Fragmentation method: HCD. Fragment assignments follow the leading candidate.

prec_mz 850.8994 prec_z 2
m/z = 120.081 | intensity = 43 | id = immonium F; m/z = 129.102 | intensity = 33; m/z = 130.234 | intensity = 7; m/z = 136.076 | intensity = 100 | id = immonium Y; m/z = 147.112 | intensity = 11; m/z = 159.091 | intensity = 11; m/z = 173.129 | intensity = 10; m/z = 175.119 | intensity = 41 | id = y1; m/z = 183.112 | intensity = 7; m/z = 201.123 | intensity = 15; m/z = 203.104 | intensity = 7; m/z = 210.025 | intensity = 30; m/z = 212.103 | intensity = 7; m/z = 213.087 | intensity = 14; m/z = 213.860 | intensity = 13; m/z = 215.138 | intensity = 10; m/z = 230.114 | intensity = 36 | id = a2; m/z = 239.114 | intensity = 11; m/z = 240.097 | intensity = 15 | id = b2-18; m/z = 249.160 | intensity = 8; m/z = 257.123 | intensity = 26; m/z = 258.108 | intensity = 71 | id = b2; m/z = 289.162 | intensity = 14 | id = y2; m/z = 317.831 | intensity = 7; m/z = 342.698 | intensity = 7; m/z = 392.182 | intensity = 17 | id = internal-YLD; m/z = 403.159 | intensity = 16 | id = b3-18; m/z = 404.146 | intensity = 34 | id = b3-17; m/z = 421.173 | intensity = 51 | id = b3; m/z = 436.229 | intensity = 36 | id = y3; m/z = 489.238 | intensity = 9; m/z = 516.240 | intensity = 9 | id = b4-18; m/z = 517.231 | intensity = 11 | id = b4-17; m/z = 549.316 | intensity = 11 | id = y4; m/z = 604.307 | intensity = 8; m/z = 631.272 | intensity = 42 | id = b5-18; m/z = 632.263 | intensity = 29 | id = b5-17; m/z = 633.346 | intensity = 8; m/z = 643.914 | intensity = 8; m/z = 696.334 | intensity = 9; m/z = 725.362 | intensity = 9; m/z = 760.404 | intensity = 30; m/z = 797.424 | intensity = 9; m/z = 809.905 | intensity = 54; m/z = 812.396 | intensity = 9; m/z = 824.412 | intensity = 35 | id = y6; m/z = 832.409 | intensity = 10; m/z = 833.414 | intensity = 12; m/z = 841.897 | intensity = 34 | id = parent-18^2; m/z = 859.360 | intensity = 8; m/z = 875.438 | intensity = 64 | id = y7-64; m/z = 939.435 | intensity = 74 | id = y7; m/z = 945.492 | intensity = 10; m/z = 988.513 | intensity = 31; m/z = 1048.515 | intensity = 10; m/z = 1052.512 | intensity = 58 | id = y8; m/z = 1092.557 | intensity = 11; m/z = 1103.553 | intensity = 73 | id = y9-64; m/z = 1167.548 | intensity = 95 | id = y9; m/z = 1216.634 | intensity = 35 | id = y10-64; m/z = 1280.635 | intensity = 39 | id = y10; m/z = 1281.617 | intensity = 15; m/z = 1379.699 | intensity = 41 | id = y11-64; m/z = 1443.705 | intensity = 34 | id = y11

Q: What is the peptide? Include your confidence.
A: QEYLDIDQM[+15.9949]IFNR (prob. 99%)